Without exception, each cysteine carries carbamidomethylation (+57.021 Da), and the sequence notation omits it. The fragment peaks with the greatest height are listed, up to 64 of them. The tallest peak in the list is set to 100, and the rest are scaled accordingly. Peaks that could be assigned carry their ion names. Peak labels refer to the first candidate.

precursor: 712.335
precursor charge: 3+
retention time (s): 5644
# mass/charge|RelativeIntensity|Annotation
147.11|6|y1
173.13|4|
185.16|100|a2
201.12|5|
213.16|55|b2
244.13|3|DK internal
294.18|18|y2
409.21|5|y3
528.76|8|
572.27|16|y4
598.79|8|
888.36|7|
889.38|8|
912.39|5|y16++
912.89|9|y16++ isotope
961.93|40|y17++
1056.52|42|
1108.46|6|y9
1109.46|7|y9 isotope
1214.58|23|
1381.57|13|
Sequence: VIVADKESGQGYSNDYDFK
Estimated confidence: probable, 90%
Mods: none; Chemical formula: C94H139N23O34; Calculated monoisotopic mass: 2133.9855 Da; Explained intensity: 70%; Bond coverage: 7 of 18; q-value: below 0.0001; Order taken from the database: V1-I2, A4-Q10, G11-D15

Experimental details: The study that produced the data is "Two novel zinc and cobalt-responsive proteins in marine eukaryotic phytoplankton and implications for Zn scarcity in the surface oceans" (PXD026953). Sample conditions: organism: Thalassiosira pseudonana; strain: CCMP1335; material: whole cells; treatment: zinc added (no cobalt); time: log phase; medium: EDTA-buffered trace metal seawater medium. Protease for the digest: trypsin. The measurements were made on Q Exactive.